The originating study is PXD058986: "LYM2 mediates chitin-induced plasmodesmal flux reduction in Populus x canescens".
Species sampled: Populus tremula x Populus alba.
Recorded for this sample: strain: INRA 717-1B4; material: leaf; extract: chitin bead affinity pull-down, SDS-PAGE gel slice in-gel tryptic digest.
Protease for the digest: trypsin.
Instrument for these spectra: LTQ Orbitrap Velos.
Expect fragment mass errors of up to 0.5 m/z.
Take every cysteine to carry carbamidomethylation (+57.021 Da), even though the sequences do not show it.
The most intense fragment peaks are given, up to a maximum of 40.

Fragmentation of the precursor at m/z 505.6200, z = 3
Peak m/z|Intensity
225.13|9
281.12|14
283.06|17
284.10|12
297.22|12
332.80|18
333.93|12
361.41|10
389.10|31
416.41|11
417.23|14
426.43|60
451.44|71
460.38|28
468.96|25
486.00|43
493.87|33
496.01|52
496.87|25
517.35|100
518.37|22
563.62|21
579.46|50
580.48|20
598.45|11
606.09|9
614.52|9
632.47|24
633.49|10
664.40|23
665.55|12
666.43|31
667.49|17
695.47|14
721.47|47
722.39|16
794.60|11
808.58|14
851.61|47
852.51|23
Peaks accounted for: 332.80 y6++ | 361.41 y7++ | 389.10 y3 or b7-H2O++ | 416.41 y8-H2O++ | 426.43 b8++ | 460.38 y4 | 468.96 y9++ | 517.35 y5 | 579.46 b5 | 580.48 b5 13C | 614.52 b12++ | 664.40 y6 | 665.55 y6 13C | 666.43 b6 | 667.49 b6 13C | 721.47 y7 | 722.39 y7 13C | 794.60 b7 | 851.61 b8 | 852.51 b8 13C
Best candidate: [Formyl]-VRPVVSQGFGATIR, favoured, 75%; or other, outside chance, 25%
Precursor neutral mass: 1513.838 Da